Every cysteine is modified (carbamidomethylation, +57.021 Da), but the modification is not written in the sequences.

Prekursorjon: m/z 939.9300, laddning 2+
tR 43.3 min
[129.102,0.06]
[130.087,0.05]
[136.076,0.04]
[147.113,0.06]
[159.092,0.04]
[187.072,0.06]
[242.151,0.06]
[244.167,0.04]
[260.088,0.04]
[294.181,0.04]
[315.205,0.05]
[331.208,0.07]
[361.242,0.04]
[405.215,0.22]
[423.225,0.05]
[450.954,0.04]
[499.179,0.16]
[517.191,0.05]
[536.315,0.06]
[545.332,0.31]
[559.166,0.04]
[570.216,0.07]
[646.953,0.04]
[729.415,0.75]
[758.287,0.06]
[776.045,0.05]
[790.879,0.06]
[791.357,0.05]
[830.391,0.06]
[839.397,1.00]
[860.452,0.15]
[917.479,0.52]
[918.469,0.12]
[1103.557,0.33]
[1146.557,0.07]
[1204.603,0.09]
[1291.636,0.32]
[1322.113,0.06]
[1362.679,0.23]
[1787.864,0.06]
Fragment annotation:
147.11 → y1
361.24 → y3
545.33 → y5
729.42 → y7
860.45 → y8
917.48 → y9
1103.56 → y10
1204.60 → y11
1291.64 → y12
1362.68 → y13
260.09 → b3
517.19 → b6
129.10 → y1-H2O
130.09 → y1-NH3
830.39 → y17-NH3^2
499.18 → b6-H2O
570.22 → b7-H2O
187.07 → internal GE
159.09 → immonium W
Call: SDGEGAASTWGMPSPSTLK (confidence 0.99)
PTMs: none
Monoisotopic mass: 1877.8465 Da
Error: -0.6 ppm
Matched intensity: 60%
Cleavages seen: 11 of 18
Protein: Regulator of G-protein signaling 3 (RGS3, P49796)
Residues: 965-983
Measured neutral mass: 1877.845 Da

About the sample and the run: The biological material was derived from Homo sapiens. Ion dissociation was performed by HCD.